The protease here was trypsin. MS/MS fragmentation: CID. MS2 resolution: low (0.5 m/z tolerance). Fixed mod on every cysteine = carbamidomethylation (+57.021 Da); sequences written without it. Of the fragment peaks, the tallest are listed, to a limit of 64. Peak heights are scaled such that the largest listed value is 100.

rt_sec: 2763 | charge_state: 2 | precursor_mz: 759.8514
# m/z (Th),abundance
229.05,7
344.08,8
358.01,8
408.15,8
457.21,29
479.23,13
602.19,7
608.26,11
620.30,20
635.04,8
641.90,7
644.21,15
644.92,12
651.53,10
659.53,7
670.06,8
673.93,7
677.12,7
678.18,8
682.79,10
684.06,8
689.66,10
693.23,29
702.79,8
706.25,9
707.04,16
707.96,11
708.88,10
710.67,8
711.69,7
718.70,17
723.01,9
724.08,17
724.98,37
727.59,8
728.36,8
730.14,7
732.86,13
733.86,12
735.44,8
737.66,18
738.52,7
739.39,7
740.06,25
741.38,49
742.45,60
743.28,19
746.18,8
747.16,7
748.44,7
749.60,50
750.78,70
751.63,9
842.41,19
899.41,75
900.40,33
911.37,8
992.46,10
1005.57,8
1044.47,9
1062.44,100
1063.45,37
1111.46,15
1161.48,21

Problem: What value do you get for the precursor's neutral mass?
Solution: Evaluating 2 × (m/z − 1.00728) gives 1517.688 Da.

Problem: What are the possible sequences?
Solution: LDEVYGSFEASSSK [firm, 99%]

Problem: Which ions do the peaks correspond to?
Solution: y10 = 1062.44 | y9 = 899.41 | prec-H2O++ = 750.78 | y10 M+1 = 1063.45 | y9 M+1 = 900.40 | b4 = 457.21 | y11 = 1161.48 | b5 = 620.30 | y8 = 842.41 | b10 = 1111.46 | y5 = 479.23 | y6 = 608.26 | y10-H2O = 1044.47 | y4 = 408.15 | b3 = 358.01 | b8 = 911.37 | b5-H2O = 602.19 | b2 = 229.05

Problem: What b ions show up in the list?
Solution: b2, b3, b4, b5, b8 and b10.